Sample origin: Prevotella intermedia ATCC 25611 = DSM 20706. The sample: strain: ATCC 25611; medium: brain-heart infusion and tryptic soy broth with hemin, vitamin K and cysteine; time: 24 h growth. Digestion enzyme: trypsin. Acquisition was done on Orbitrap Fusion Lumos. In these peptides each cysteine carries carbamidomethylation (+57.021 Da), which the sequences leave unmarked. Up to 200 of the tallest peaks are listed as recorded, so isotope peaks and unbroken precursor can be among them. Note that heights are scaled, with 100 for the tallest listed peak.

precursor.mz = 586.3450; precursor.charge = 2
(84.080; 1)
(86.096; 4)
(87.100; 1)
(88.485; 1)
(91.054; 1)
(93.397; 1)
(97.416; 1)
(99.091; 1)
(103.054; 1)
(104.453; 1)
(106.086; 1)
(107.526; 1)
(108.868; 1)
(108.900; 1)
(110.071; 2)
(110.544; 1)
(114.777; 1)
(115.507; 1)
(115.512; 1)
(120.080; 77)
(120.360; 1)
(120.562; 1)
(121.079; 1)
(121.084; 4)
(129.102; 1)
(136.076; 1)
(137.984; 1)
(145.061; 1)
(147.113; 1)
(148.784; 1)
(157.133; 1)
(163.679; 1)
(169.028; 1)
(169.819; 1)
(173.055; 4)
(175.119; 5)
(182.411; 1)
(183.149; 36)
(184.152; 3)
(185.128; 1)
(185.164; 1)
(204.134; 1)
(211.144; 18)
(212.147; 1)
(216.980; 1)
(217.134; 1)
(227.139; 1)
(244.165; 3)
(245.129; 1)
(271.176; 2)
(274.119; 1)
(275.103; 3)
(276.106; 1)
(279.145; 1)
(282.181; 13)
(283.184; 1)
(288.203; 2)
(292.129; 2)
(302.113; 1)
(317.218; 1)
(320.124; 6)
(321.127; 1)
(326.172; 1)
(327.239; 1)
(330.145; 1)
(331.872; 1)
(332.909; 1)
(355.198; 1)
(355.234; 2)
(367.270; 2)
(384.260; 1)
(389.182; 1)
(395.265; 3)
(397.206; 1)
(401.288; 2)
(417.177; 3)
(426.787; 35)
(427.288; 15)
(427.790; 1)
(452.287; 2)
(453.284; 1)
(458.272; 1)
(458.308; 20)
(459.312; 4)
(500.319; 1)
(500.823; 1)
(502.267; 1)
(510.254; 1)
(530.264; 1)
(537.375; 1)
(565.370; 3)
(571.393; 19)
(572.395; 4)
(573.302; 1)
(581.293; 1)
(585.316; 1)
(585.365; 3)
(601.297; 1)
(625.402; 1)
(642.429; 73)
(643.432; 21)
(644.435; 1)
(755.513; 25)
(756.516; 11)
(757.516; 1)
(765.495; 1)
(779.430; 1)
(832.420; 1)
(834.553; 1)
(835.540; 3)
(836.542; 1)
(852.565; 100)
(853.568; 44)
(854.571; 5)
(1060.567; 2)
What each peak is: 852.57 = y8, 120.08 = imm(F), 642.43 = y6, 853.57 = y8+i, 183.15 = internal PI-CO, 426.79 = y8²⁺, 755.51 = y7, 643.43 = y6+i, 458.31 = y4, 571.39 = y5, 211.14 = internal PI, 427.29 = y8²⁺+i, 282.18 = internal PIA, 756.52 = y7+i, 320.12 = b3, 175.12 = y1, 854.57 = y8+2i, 459.31 = y4+i, 572.40 = y5+i, 173.06 = b2, 86.10 = imm(L/I), 835.54 = y8-NH3, 395.27 = internal PIAL, 184.15 = internal PI-CO+i, 565.37 = internal PIALGI, 417.18 = b4, 401.29 = y3, 288.20 = y2, 452.29 = internal PIALG, 271.18 = y2-NH3, 355.23 = internal IALG, 292.13 = a3, 321.13 = b3+i, 212.15 = internal PI+i, 283.18 = internal PIA+i, 644.44 = y6+2i, 427.79 = y8²⁺+2i, 217.13 = internal FP-CO, 245.13 = internal FP, 836.54 = y8-NH3+i, 145.06 = a2, 757.52 = y7+2i, 500.32 = y9²⁺, 502.27 = a5, 500.82 = y9²⁺+i, 185.13 = internal IA, 302.11 = b3-H2O, 573.30 = a6, 625.40 = y6-NH3, 601.30 = b6, 157.13 = internal IA-CO, 389.18 = a4, 384.26 = y3-NH3, 530.26 = b5, 87.10 = imm(L/I)+i
Proposed peptides:
1. DGFPIALGIIR [99%]
Mods: none
Formula: C55H90N14O14
Calculated mass: 1170.6761 Da
Share of listed intensity explained: 92%
Cleavages seen: 9 of 10
Neutral mass: 1170.675 Da